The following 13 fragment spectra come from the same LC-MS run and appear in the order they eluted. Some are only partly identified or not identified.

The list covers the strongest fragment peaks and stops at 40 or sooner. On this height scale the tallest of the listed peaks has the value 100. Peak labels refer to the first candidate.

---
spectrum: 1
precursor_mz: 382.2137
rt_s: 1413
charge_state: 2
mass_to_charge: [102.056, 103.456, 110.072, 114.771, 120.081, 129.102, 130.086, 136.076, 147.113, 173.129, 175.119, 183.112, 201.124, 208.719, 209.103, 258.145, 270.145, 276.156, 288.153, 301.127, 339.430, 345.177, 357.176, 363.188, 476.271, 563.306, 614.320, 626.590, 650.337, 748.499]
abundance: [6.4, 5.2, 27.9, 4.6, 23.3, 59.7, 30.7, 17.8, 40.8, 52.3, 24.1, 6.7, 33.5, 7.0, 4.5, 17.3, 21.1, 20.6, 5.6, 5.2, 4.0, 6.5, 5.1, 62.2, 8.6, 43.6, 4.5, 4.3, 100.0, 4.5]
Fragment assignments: 147.113 (y(1) +K) | 276.156 (y(2) +E) | 363.188 (y(3) +S) | 476.271 (y(4) +I) | 563.306 (y(5) +S) | 650.337 (y(6) +S) | 201.124 (b(2) +LS) | 288.153 (b(3) +S) | 129.102 (y(1)-H2O) | 130.086 (y(1)-NH3) | 258.145 (y(2)-H2O) | 345.177 (y(3)-H2O) | 183.112 (b(2)-H2O) | 270.145 (b(3)-H2O) | 173.129 (a(2)) | 102.056 (imm. E)
Best hit: LSSISEK
Probability: 0.98

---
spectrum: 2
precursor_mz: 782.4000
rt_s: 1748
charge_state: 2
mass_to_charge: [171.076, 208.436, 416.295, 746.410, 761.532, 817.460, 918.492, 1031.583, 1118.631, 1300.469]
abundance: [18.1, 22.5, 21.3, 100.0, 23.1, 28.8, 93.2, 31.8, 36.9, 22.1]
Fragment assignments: 416.295 (y(3) +LKR) | 746.410 (y(7)) | 817.460 (y(8) +A) | 918.492 (y(9) +T) | 1031.583 (y(10) +L) | 1118.631 (y(11) +S) | 171.076 (b(2)-H2O)
Best hit: STQESLTAGGTDLKR
Probability: 0.90

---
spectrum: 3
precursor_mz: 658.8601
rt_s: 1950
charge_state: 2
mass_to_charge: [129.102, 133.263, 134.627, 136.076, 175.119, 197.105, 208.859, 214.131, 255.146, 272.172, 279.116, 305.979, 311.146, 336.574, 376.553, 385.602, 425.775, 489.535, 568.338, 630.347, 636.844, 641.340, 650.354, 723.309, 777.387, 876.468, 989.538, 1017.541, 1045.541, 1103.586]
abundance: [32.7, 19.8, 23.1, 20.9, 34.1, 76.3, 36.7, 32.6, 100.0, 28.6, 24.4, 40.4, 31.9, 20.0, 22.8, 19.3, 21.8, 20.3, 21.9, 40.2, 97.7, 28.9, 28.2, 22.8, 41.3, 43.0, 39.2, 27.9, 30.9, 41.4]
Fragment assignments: 175.119 (y(1) +R) | 272.172 (y(2) +P) | 777.387 (y(7)) | 876.468 (y(8) +V) | 989.538 (y(9) +L) | 1103.586 (y(10) +N) | 630.347 (y(11)++ +R) | 214.131 (b(2) +GR) | 1045.541 (b(10)) | 255.146 (y(2)-NH3) | 197.105 (b(2)-NH3) | 311.146 (b(3)-NH3) | 650.354 (precursor-NH3++)
Best hit: GRNLVTMTTAPR
Probability: 0.99

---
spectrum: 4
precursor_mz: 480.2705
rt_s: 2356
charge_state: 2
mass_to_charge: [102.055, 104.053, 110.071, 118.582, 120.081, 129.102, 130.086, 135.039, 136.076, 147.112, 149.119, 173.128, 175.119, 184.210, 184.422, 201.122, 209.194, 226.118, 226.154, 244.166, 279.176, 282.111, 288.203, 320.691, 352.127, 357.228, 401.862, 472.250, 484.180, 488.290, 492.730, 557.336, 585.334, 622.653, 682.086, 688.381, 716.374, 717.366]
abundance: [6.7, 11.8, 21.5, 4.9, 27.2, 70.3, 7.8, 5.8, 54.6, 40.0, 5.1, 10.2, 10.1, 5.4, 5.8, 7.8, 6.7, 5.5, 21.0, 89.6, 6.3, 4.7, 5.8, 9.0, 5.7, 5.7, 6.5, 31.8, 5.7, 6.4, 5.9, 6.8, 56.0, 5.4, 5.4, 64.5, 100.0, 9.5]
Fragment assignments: 147.112 (y(1) +K) | 244.166 (y(2) +P) | 488.290 (y(4) +LM) | 201.122 (b(2) +SI) | 357.228 (b(3) +R) | 472.250 (b(4) +D) | 585.334 (b(5) +L) | 716.374 (b(6) +M) | 129.102 (y(1)-H2O) | 130.086 (y(1)-NH3) | 226.154 (y(2)-H2O) | 173.128 (a(2)) | 557.336 (a(5)) | 688.381 (a(6)) | 104.053 (imm. M)
Best hit: SIRDLMPK
Probability: 0.45
Next best: TVRDLMPK, probability 0.45
More than one peptide fits the precursor and some of the fragments.

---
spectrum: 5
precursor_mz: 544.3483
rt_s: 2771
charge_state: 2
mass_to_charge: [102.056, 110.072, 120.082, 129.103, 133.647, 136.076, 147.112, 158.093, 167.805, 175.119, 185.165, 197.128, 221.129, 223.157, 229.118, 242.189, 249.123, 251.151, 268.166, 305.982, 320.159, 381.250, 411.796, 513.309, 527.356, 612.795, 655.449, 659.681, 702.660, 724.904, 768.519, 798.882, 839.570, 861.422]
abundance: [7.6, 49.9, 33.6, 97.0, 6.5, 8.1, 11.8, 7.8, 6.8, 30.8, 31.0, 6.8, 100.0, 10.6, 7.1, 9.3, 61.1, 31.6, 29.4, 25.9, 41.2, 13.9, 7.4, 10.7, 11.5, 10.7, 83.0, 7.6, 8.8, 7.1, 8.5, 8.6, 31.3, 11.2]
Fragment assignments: 147.112 (y(1) +K) | 655.449 (y(6)) | 839.570 (y(8) +AL) | 249.123 (b(2) +TF) | 320.159 (b(3) +A) | 129.103 (y(1)-H2O) | 221.129 (a(2)) | 268.166 (int(LPG)) | 381.250 (int(LPGI)) | 120.082 (imm. F)
Best hit: TFALPGIIKK
Probability: 0.90

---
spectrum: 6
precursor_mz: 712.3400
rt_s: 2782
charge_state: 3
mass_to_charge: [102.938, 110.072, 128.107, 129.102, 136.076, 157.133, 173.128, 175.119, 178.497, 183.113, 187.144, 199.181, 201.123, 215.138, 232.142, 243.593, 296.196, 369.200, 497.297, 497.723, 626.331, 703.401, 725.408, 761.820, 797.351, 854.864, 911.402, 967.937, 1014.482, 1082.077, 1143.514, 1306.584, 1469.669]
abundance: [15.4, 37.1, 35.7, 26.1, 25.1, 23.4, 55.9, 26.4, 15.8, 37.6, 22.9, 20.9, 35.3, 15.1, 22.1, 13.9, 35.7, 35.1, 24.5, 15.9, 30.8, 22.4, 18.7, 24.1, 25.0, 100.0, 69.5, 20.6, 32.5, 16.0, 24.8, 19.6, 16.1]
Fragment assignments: 175.119 (y(1) +R) | 232.142 (y(2) +G) | 369.200 (y(3) +H) | 497.297 (y(4) +K) | 626.331 (y(5) +E) | 725.408 (y(6) +V) | 1014.482 (y(8) +C(cam)E) | 1143.514 (y(9) +E) | 1306.584 (y(10) +Y) | 761.820 (y(12)++ +SE) | 797.351 (y(13)++ +A) | 854.864 (y(14)++ +D) | 911.402 (y(15)++ +L) | 967.937 (y(16)++ +L) | 201.123 (b(2) +VT) | 183.113 (b(2)-H2O) | 296.196 (b(3)-H2O) | 173.128 (a(2)) | 187.144 (int(TL-CO)) | 215.138 (int(TL)) | 110.072 (imm. H) | 136.076 (imm. Y)
Best hit: VTLLDASEYEC(cam)EVEKHGR
Probability: 0.99

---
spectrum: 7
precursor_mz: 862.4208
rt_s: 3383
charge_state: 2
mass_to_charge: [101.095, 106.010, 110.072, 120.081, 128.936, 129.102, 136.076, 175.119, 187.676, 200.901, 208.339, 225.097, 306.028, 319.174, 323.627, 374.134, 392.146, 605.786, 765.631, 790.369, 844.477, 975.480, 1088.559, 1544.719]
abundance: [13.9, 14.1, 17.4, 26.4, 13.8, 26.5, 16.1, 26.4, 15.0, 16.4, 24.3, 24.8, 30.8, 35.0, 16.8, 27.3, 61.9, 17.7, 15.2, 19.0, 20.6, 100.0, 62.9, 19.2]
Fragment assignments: 175.119 (y(1) +R) | 319.174 (y(3) +GS) | 790.369 (y(7)) | 975.480 (y(9) +GK) | 1088.559 (y(10) +L) | 392.146 (b(3) +EFD) | 374.134 (b(3)-H2O) | 120.081 (imm. F)
Best hit: EFDMILGKLENDGSR
Probability: 0.90

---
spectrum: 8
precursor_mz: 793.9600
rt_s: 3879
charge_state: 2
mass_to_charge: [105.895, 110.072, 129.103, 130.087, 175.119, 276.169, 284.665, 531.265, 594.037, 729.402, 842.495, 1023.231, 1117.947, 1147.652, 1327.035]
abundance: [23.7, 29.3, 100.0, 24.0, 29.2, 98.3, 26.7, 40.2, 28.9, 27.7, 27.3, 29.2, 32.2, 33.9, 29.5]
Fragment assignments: 175.119 (y(1) +R) | 531.265 (y(4) +PMQ) | 729.402 (y(6) +VV) | 842.495 (y(7) +L) | 276.169 (b(2) +FK)
Best hit: FKLQDLLVVPMQR
Probability: 0.90

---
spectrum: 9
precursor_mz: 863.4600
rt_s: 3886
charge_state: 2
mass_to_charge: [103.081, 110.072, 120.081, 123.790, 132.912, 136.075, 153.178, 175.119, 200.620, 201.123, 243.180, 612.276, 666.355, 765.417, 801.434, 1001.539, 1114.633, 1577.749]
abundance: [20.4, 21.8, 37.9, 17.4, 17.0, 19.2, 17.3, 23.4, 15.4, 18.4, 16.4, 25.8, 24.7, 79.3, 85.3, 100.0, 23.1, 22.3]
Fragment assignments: 175.119 (y(1) +R) | 666.355 (y(5)) | 765.417 (y(6) +V) | 1001.539 (y(8) +HV) | 1114.633 (y(9) +L) | 612.276 (b(5)) | 201.123 (int(VT)) | 110.072 (imm. H) | 136.075 (imm. Y)
Best hit: (pyro)-QLLNC(cam)LHVVTLYNR
Probability: 0.90

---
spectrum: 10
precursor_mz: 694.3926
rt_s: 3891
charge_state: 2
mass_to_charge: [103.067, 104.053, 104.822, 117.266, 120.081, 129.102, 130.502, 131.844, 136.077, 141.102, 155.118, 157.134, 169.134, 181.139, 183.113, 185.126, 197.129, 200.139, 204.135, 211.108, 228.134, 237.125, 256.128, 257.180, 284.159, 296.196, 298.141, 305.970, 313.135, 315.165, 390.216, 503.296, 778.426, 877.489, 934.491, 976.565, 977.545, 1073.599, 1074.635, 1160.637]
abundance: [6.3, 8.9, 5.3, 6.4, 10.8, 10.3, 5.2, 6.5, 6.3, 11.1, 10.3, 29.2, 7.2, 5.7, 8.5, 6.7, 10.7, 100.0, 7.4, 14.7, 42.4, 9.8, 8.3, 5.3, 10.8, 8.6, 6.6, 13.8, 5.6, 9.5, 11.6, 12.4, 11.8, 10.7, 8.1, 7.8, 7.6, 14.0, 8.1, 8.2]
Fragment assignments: 204.135 (y(2) +GK) | 390.216 (y(3) +W) | 503.296 (y(4) +L) | 778.426 (y(6) +FQ) | 877.489 (y(7) +V) | 976.565 (y(8) +V) | 1073.599 (y(9) +P) | 1160.637 (y(10) +S) | 228.134 (b(2) +NI) | 315.165 (b(3) +S) | 129.102 (y(1)-H2O) | 211.108 (b(2)-NH3) | 298.141 (b(3)-NH3) | 200.139 (a(2)) | 169.134 (int(PV-CO)) | 197.129 (int(PV)) | 284.159 (int(SPV)) | 296.196 (int(PVV)) | 120.081 (imm. F)
Best hit: NISPVVFQLWGK
Probability: 0.99

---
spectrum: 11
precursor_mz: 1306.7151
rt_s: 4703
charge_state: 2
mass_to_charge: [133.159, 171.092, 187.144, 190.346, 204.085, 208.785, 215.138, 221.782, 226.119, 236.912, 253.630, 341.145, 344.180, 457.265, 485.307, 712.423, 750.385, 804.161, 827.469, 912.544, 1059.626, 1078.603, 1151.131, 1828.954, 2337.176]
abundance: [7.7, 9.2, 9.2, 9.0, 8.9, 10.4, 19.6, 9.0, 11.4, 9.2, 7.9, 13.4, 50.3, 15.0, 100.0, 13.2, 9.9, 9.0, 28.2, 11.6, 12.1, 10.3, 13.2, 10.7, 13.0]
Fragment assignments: 485.307 (y(4)) | 712.423 (y(6) +NL) | 912.544 (y(8) +SL) | 1059.626 (y(9) +F) | 1078.603 (y(19)++) | 215.138 (b(2) +TL) | 344.180 (b(3) +E) | 457.265 (b(4) +I) | 187.144 (a(2)) | 226.119 (int(PQ))
Best hit: TLEILDVSNNNLNLFSLNLPQLK
Probability: 0.90

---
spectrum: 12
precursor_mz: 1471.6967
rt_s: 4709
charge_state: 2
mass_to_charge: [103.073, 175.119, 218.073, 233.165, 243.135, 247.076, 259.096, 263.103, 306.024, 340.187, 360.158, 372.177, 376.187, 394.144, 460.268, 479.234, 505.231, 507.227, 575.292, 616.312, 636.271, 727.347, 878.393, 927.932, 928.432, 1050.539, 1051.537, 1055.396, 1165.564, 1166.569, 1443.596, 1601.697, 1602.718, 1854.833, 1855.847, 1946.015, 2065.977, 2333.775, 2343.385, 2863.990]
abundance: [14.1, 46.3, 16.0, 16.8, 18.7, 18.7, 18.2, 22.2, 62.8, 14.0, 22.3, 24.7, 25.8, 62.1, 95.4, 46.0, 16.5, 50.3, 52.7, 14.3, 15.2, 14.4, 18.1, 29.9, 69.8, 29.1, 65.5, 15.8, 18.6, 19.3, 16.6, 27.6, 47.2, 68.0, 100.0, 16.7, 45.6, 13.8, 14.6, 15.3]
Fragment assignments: 175.119 (y(1) +R) | 460.268 (y(3) +WV) | 575.292 (y(4) +D) | 1050.539 (y(8)) | 1165.564 (y(9) +D) | 1601.697 (y(13)) | 1854.833 (y(16) +PGV) | 927.932 (y(16)++) | 360.158 (b(3) +IMD) | 507.227 (b(4) +F) | 878.393 (b(7) +LEE) | 479.234 (a(4)) | 340.187 (int(EPI)) | 372.177 (int(LEE)) | 376.187 (int(DFL)) | 394.144 (int(MDF)) | 505.231 (int(DFLE)) | 1166.569 (y(9) 13C) | 1855.847 (y(16) 13C)
Best hit: IMDFLEEPIPGVGTYDDFNTIDWVR
Probability: 0.90

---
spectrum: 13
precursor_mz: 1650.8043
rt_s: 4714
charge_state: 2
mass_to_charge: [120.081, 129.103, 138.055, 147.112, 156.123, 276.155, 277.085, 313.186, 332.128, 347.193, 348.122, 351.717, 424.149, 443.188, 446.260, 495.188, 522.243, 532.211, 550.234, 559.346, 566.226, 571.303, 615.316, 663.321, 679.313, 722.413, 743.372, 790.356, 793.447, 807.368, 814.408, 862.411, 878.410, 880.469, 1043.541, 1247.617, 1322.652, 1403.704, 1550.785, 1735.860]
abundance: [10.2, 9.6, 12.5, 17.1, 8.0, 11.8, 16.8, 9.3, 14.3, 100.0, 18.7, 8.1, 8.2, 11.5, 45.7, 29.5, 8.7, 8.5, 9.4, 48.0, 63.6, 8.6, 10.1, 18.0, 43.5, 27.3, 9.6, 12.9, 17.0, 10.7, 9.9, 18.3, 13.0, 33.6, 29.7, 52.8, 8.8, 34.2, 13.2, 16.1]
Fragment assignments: 147.112 (y(1) +K) | 276.155 (y(2) +E) | 347.193 (y(3) +A) | 446.260 (y(4) +V) | 559.346 (y(5) +L) | 722.413 (y(6) +Y) | 793.447 (y(7) +A) | 880.469 (y(8) +S) | 1043.541 (y(9) +Y) | 1247.617 (y(11) +GF) | 1403.704 (y(13) +GV) | 1550.785 (y(14) +F) | 1735.860 (y(16) +GQ) | 495.188 (b(4)) | 566.226 (b(5) +A) | 679.313 (b(6) +L) | 807.368 (b(7) +Q) | 878.410 (b(8) +A) | 129.103 (y(1)-H2O) | 615.316 (b(6)-CH4SO) | 743.372 (b(7)-CH4SO) | 790.356 (b(7)-NH3) | 814.408 (b(8)-CH4SO) | 277.085 (int(M(ox)E)) | 313.186 (int(ALQ)) | 348.122 (int(M(ox)EA)) | 120.081 (imm. F)
Best hit: AFM(ox)EALQAGADISMIGQFGVGFYSAYLVAEK
Probability: 0.99

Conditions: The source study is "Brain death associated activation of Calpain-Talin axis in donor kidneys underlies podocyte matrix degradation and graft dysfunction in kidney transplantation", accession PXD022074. The biological material was derived from Homo sapiens. Experimental condition: run type: fraction series; material: kidney cortex biopsy, pooled; fraction: gel slice 08. The proteins had been digested by trypsin. The instrument in this experiment was Q Exactive HF.